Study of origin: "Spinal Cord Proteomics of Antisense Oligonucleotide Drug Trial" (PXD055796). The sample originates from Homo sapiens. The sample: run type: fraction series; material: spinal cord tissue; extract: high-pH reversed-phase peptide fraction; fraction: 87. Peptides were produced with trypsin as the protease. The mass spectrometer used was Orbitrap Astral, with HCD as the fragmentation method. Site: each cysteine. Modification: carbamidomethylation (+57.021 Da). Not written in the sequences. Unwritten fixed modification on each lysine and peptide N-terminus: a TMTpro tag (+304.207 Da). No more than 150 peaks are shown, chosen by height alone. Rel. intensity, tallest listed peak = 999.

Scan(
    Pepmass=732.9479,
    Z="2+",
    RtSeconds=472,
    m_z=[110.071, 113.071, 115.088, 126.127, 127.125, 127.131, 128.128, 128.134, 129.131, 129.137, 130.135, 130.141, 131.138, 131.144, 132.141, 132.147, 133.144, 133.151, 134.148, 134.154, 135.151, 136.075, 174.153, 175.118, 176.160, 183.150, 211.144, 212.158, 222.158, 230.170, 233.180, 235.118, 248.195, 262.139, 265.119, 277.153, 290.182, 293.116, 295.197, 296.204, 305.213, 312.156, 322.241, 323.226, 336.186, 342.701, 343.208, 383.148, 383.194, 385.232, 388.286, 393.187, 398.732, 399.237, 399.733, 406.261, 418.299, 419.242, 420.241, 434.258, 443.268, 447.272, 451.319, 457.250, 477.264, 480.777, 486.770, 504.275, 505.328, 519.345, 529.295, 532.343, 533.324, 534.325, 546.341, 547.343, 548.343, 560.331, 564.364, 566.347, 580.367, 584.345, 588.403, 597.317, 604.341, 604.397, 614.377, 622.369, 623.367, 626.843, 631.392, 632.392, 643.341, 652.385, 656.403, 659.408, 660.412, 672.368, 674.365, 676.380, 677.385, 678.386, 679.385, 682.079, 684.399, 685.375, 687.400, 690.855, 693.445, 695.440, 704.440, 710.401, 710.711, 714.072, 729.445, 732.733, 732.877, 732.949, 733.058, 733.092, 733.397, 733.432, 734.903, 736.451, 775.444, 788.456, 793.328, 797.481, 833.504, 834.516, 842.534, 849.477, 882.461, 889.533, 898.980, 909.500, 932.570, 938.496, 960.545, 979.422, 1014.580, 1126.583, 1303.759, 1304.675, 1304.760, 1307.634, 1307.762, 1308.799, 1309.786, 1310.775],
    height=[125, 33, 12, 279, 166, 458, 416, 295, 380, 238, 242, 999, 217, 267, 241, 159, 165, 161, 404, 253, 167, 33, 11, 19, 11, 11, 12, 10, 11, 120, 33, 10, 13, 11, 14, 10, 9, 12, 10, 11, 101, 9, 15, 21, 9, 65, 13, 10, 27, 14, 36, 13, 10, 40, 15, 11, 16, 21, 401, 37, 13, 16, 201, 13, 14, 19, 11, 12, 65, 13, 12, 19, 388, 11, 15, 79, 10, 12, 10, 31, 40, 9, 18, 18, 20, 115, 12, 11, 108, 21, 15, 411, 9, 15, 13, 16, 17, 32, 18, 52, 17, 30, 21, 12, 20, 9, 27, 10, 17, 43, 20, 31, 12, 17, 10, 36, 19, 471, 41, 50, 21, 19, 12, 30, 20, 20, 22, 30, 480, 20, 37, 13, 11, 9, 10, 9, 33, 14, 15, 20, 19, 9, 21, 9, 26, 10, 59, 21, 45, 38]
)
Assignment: DLVPLGDK
Conf.: 0.99
Also possible: nothing close
Molecular formula: C54[13C]14H115N11[15N]4O19 | Calculated monoisotopic mass: 1463.8845 Da | Precursor error: -2.2 ppm | Matched intensity: 78% | Bond coverage: 7 of 7 | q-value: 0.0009 | Protein: Spectrin alpha chain, erythrocytic 1 (SPTA1, P02549) | Protein positions: 1231-1238 | Protein's organism: Homo sapiens | Observed mass: 1463.881 Da
Annotated peaks:
126.127 reporter
127.125 reporter
127.131 reporter
128.128 reporter
128.134 reporter
129.131 reporter
129.137 reporter
130.135 reporter
130.141 reporter
131.138 reporter
131.144 reporter
132.141 reporter
132.147 reporter
133.144 reporter
133.151 reporter
134.148 reporter
134.154 reporter
135.151 reporter
183.150 int. PL-CO
211.144 int. PL
305.213 tag ion
383.194 int. PLGD
420.241 b(1)+
451.319 y(1)+
505.328 a(2)+
533.324 b(2)+
534.325 b(2)+ 13C
566.347 y(2)+
604.397 a(3)+
614.377 b(3)-H2O+
623.367 y(3)+
632.392 b(3)+
729.445 b(4)+
732.949 parent++
736.451 y(4)+
833.504 y(5)+
842.534 b(5)+
932.570 y(6)+
1014.580 b(7)+